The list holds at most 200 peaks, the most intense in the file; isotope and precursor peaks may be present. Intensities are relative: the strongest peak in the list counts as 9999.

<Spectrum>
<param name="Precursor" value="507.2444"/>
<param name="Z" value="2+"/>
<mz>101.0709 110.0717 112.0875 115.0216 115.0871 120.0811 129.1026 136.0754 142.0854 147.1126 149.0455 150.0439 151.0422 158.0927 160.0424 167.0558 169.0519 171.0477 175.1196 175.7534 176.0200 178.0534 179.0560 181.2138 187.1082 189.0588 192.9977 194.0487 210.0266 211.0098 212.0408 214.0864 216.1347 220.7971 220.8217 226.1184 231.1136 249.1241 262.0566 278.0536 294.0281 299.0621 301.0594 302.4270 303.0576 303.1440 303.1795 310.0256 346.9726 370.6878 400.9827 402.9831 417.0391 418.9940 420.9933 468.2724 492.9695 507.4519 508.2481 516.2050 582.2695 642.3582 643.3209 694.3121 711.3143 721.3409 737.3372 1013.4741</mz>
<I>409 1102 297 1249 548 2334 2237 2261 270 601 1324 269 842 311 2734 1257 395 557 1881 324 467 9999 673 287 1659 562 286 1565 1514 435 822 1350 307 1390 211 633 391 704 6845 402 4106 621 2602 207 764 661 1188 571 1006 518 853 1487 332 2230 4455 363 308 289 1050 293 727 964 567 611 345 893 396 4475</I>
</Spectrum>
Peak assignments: y1 +R = 175.1196, y2 +Q = 303.1795, y5 +FDE = 694.3121, b4 = 582.2695, b5 +E = 711.3143, y1-NH3 = 158.0927, b2-NH3 = 303.1440, imm. Q = 101.0709, imm. R-NH3 = 112.0875, imm. F = 120.0811, imm. Y = 136.0754
Peptide call: YRFDEQR
Confidence: 0.90
Molecular formula: C44H64N14O14 | Mass error: +1.6 ppm | Bond coverage: 4 of 6 | Measured neutral mass: 1012.474 Da | Stretches of unproven order: Y1-R2, F3-D4

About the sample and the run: The digest was prepared with trypsin. The mass spectrometer was Orbitrap Fusion. Fragment m/z values are singly charged equivalents where a charge could be assigned, and as recorded otherwise.